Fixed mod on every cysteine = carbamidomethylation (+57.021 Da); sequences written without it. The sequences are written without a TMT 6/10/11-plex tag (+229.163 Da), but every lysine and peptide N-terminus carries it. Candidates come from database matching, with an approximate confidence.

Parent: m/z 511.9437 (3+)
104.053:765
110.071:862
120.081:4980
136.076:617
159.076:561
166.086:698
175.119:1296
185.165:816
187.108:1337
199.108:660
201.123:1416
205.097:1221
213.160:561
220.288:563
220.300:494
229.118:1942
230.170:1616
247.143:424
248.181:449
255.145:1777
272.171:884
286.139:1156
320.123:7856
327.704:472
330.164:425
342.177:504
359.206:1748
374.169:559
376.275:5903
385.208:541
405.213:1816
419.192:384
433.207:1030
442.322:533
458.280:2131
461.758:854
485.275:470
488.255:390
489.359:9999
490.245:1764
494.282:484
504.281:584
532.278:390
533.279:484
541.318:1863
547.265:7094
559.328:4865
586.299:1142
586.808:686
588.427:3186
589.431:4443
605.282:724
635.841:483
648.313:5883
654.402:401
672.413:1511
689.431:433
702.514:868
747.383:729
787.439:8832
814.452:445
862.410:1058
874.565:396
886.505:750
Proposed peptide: EVTIDVTGMSPR (0.99)
Chemical formula: C62[13C]4H113N16[15N]O22S
Calculated mass: 1532.8071 Da
Intensity explained: 44%
Backbone bonds with an ion: 9 of 11
Taxon: Oceanidesulfovibrio marinus
Peak annotations:
| m/z | ion |
|---|---|
| 787.439 | b5 |
| 547.265 | y5 |
| 648.313 | y6 |
| 559.328 | b3 |
| 458.280 | b2 |
| 229.118 | int. ID |
| 541.318 | b3-18 |
| 255.145 | y2-17 |
| 490.245 | y4 |
| 230.170 | cleaved tag |
| 672.413 | b4 |
| 201.123 | int. VT |
| 175.119 | y1 |
| 862.410 | y8 |
| 272.171 | y2 |
| 104.053 | immonium M |
| 886.505 | b6 |
| 747.383 | y7 |
| 159.076 | int. TG |
| 342.177 | y3-17 |
| 330.164 | int. TID |
| 654.402 | b4-18 |

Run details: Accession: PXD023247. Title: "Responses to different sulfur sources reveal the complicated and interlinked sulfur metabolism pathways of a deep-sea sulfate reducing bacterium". Organism of origin: Oceanidesulfovibrio marinus. Conditions of this sample: run type: fraction series; strain: CS1; material: cells. Proteolysis: trypsin. MS instrument: Q Exactive Plus | fragmentation: HCD.